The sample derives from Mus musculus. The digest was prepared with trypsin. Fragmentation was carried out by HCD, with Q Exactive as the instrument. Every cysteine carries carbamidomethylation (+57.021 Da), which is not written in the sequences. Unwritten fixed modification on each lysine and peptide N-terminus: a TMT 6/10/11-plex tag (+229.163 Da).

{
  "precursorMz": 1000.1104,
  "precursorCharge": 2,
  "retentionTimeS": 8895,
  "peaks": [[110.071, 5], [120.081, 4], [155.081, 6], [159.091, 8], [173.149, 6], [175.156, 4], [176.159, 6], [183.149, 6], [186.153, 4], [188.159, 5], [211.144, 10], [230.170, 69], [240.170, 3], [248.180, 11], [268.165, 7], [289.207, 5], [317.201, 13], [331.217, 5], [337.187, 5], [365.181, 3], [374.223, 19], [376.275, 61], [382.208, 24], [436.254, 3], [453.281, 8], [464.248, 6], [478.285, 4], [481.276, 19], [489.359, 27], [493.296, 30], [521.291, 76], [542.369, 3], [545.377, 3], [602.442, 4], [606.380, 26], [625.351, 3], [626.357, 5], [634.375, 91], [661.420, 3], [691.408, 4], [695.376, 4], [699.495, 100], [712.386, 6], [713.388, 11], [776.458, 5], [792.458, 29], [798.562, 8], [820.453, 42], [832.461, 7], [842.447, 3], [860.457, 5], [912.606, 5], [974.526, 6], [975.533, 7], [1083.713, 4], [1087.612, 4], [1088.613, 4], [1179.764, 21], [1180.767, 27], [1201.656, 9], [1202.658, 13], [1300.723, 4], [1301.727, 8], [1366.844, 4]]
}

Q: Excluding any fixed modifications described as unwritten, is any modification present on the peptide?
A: Negative.

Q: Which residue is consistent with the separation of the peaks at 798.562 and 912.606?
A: The distance between the peaks is 114.044, which fits the residue mass of asparagine (N), 114.043.

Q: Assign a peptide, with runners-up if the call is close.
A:
1. SGFLWPGLNVPLIK (99%)

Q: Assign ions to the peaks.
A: immonium F (120.081), int PG (155.081), immonium W (159.091), int PL-CO (183.149), int PL (211.144), tag ion (230.170), int PGL (268.165), a1 (289.207), b1 (317.201), b2 (374.223), y1 (376.275), int PGLN (382.208), int PGLNV (481.276), y2 (489.359), a3 (493.296), b3 (521.291), y3 (602.442), a4 (606.380), b4 (634.375), y4 (699.495), a5 (792.458), y5 (798.562), b5 (820.453), y6 (912.606), b7 (974.526), b7 13C (975.533), b8 (1087.612), b8 13C (1088.613), y9 (1179.764), y9 13C (1180.767), b9 (1201.656), b9 13C (1202.658), b10 (1300.723)